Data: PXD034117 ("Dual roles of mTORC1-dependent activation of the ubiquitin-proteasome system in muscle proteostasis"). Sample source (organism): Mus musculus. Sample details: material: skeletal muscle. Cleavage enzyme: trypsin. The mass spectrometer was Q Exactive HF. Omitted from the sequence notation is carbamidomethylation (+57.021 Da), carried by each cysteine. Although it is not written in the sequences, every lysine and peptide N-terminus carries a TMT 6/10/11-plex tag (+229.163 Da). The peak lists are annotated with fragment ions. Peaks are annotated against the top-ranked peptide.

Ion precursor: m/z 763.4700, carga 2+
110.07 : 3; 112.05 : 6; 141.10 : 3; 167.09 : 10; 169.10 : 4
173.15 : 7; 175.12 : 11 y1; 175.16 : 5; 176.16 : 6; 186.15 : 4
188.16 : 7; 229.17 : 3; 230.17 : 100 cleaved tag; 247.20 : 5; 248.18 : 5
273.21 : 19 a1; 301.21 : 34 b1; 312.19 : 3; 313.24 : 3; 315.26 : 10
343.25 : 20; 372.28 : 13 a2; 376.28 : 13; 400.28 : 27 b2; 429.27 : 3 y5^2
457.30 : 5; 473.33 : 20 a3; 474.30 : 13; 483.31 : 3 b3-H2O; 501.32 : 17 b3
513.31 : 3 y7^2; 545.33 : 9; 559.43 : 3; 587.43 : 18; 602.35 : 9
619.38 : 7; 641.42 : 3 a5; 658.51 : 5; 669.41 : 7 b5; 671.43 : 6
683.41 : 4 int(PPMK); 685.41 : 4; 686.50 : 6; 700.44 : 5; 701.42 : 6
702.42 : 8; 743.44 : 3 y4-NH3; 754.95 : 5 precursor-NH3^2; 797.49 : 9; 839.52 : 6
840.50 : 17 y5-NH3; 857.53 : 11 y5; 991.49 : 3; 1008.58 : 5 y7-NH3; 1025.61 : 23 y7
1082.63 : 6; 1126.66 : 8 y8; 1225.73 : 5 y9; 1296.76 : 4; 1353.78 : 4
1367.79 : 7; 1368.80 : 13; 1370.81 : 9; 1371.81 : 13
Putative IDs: {"AVTPAPPMKR": "99%"}
Elemental formula: C63[13C]8H122N16[15N]2O16S
Precursor mass error: +2.5 ppm
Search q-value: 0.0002
Taxon: Mus musculus
Observed mass: 1524.925 Da